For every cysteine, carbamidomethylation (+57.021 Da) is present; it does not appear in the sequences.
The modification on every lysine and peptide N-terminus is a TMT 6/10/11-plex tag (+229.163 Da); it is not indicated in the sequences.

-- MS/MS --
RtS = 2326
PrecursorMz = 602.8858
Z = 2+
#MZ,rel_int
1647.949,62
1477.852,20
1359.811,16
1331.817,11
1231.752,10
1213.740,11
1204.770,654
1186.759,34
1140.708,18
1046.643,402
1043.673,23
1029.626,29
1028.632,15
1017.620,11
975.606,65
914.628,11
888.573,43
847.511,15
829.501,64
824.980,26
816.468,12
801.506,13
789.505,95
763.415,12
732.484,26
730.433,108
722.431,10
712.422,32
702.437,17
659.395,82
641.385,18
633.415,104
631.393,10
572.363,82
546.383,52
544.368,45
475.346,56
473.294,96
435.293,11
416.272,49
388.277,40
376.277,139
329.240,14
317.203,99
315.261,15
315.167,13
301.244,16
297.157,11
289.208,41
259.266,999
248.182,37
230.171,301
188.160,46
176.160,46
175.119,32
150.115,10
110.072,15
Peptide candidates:
1. SVGVSAVK [0.99]
Modified residues: only the fixed ones
Formula: C48[13C]8H99N11[15N]2O15
Intensity explained: 52%
Bonds covered: 7 of 7
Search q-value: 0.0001
Protein's organism: Bacillus subtilis
Stretches of unproven order: none
Peak identities:
| m/z | ion |
|---|---|
| 230.17 | intact tag |
| 289.21 | a1 |
| 315.17 | internal GVSA |
| 317.20 | b1 |
| 376.28 | y1 |
| 388.28 | a2 |
| 416.27 | b2 |
| 473.29 | b3 |
| 475.35 | y2 |
| 544.37 | a4 |
| 546.38 | y3 |
| 572.36 | b4 |
| 633.42 | y4 |
| 641.39 | b5-18 |
| 659.40 | b5 |
| 702.44 | a6 |
| 712.42 | b6-18 |
| 730.43 | b6 |
| 732.48 | y5 |
| 789.51 | y6 |
| 801.51 | a7 |
| 829.50 | b7 |
| 888.57 | y7 |
| 1204.77 | precursor |

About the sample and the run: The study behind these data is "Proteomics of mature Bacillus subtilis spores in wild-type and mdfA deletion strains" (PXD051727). Source species: Bacillus subtilis PY79. Recorded for this sample: strain: PY79; material: mature spores; extract: high pH reversed-phase peptide fraction; fraction: 6. Peptides were produced with trypsin as the protease. Mass spectrometer: Orbitrap Fusion.